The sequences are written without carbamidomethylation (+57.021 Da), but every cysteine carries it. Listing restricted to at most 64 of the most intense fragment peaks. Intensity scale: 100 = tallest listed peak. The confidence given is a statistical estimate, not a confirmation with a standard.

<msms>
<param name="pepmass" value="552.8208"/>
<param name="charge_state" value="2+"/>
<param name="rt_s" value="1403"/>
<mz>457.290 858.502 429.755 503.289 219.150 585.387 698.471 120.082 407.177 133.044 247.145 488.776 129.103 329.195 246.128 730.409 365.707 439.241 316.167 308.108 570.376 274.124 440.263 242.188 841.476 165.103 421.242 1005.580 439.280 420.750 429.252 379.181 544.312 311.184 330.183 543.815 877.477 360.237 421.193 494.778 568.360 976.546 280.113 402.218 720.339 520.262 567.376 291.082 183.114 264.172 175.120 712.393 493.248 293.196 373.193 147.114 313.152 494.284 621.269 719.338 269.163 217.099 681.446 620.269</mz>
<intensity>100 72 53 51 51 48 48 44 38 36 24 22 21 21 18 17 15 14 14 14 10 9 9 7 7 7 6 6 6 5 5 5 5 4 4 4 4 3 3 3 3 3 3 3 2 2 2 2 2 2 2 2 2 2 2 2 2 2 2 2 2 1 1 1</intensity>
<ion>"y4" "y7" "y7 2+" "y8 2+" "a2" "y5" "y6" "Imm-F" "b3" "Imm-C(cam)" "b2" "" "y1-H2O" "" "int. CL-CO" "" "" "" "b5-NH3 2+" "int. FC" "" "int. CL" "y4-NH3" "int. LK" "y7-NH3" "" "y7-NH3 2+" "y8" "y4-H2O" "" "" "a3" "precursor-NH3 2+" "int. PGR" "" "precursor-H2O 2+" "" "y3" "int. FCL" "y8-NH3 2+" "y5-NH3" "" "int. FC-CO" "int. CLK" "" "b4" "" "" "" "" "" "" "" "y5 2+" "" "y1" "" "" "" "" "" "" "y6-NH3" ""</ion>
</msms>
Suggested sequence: VFCLKPGRK
Confidence in the match: confident, 99%
Mods: only the fixed ones | Monoisotopic mass: 1103.6274 Da | Mass error: -0.3 ppm | Share of listed intensity explained: 82% | Cleavages seen: 7 of 8 | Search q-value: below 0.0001 | Taxon: Trichoplusia ni | Precursor neutral mass: 1103.627 Da

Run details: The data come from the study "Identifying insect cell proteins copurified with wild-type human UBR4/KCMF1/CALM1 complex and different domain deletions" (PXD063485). Species: Trichoplusia ni. The sample: strain: High Five cells; material: purified recombinant human UBR4/KCMF1/CALM1 complex with copurified insect proteins; extract: HisTrap affinity and size-exclusion purification. The protease here was trypsin. Tandem mass spectra were obtained on Orbitrap Exploris 480 by means of HCD fragmentation.